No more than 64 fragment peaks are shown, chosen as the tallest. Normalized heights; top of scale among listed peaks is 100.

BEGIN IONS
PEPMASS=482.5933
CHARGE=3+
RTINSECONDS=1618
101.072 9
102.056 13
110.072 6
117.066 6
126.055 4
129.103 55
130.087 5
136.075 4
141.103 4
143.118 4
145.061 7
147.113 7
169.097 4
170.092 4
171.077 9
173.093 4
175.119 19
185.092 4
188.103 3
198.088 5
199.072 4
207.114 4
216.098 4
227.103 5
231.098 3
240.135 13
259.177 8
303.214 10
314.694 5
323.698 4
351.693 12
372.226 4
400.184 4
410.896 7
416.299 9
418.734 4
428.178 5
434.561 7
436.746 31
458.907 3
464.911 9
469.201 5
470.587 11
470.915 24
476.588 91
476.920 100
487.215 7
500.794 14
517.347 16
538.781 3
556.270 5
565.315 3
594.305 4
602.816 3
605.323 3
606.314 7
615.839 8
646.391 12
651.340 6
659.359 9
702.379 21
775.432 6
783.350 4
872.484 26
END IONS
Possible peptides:
1. QSTEKPEETLKR	confident
PTMs: none; Theoretical neutral mass: 1444.7522 Da; Matched intensity: 61%; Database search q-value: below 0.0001; From protein: A-kinase anchor protein 12 (AKAP12, Q02952); Protein positions: 234-245
Matched peaks:
ion	m/z
a1	101.072
imm E	102.056
y1	175.119
a2	188.103
b2-18	198.088
b2-17	199.072
b2	216.098
int PE	227.103
int TE	231.098
y4(2+)	259.177
y2	303.214
y5-18(2+)	314.694
y5(2+)	323.698
y10(3+)	410.896
y3	416.299
b4-18	428.178
y7(2+)	436.746
precursor-18(3+)	476.588
precursor-17(3+)	476.920
y8(2+)	500.794
y4	517.347
b5-18	556.270
y9(2+)	565.315
y10(2+)	615.839
y5	646.391
y11(2+)	659.359
y6	775.432
b7-17	783.350
y7	872.484

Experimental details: Species listed for the study: Homo sapiens and Mus musculus. Enzymatic digestion was performed using trypsin. Data were collected on Q Exactive.